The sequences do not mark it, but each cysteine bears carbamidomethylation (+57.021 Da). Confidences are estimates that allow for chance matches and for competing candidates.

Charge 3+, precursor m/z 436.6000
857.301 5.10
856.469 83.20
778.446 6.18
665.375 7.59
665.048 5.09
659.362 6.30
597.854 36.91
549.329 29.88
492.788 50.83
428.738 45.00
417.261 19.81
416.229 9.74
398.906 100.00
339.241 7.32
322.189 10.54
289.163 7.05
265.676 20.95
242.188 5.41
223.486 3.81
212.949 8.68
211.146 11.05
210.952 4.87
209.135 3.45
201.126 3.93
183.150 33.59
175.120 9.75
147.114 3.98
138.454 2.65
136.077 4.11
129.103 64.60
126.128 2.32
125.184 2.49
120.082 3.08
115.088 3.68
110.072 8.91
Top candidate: LPLKPNDLKNR
Posterior probability: 0.99
Theoretical neutral mass: 1306.7721 Da | Precursor error: +4.6 ppm | Intensity explained: 74% | Backbone bonds with an ion: 8 of 10
Ions assigned: y(1) at 175.120 | a(2) at 183.150 | y(3)++ at 209.135 | b(2) at 211.146 | int LK at 242.188 | y(4)++ at 265.676 | y(2) at 289.163 | int PLK at 339.241 | y(10)+++ at 398.906 | y(3) at 417.261 | y(7)++ at 428.738 | y(8)++ at 492.788 | y(9)++ at 549.329 | y(10)++ at 597.854 | b(7) at 778.446 | y(7) at 856.469

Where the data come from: The sample under study is from Homo sapiens. Proteins were proteolysed with trypsin. Fragmentation method: HCD.